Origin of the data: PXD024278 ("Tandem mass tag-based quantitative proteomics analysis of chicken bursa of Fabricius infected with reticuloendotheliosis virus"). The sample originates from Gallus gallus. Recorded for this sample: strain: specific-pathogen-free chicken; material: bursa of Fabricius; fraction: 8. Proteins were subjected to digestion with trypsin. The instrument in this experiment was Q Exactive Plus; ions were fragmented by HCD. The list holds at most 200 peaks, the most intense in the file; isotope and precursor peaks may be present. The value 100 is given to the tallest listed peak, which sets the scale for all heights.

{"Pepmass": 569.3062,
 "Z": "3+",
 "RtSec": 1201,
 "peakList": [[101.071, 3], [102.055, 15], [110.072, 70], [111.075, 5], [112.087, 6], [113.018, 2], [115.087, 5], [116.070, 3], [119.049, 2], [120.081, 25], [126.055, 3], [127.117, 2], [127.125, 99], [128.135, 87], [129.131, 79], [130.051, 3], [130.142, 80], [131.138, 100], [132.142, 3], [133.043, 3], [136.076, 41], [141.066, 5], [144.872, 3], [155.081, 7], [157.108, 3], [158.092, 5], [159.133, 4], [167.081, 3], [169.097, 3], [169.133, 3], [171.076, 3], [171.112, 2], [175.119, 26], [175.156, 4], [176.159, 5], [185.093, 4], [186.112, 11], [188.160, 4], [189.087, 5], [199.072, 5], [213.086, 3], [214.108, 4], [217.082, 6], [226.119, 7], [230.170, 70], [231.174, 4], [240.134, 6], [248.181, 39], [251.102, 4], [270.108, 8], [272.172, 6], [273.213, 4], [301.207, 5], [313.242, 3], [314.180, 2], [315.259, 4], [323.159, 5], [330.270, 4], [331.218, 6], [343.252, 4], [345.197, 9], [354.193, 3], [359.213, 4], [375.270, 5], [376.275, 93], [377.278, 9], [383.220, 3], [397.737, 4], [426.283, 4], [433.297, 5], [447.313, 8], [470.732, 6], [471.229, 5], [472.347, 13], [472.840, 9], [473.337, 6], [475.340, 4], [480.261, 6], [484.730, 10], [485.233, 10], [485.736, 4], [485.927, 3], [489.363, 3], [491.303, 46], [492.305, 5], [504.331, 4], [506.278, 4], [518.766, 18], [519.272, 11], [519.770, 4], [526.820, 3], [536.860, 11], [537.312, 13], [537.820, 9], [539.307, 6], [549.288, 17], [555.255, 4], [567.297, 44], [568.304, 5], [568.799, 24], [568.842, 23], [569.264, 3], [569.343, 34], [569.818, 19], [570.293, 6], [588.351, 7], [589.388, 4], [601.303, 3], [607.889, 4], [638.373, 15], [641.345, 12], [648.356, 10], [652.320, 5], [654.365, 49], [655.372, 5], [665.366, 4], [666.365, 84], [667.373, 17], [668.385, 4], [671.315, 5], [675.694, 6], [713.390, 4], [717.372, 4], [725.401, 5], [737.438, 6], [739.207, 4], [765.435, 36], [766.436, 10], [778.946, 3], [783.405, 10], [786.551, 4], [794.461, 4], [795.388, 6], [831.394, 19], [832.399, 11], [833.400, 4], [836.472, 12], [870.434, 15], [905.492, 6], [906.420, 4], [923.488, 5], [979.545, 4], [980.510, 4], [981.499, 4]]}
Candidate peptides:
  [TMT6plex]-SYSVVASEYDK[TMT6plex] (99%)
Monoisotopic mass: 1704.8976 Da; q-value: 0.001; From protein: E3 ubiquitin-protein ligase MYCBP2 (MYCBP2, A0A8V0X3S6); Measured neutral mass: 1704.897 Da
Marked peaks: 376.275 y1 +K[TMT6plex]; 491.303 y2 +D; 654.365 y3 +Y; 783.405 y4 +E; 870.434 y5 +S; 480.261 b2 +[TMT6plex]-SY; 567.297 b3 +S; 666.365 b4 +V; 765.435 b5 +V; 836.472 b6 +A; 923.488 b7 +S; 549.288 b3-H2O; 648.356 b4-H2O; 905.492 b7-H2O; 539.307 a3; 638.373 a4; 737.438 a5; 171.112 internal-VA; 189.087 internal-SE-CO; 199.072 internal-SE-H2O; 217.082 internal-SE; 251.102 internal-YS; 102.055 immonium E; 136.076 immonium Y; 230.170 intact tag; 127.125 reporter; 128.135 reporter; 129.131 reporter; 130.142 reporter; 131.138 reporter; 132.142 reporter M+1; 231.174 intact tag M+1; 377.278 y1 M+1; 492.305 y2 M+1; 568.304 b3 M+1; 655.372 y3 M+1; 667.373 b4 M+1; 766.436 b5 M+1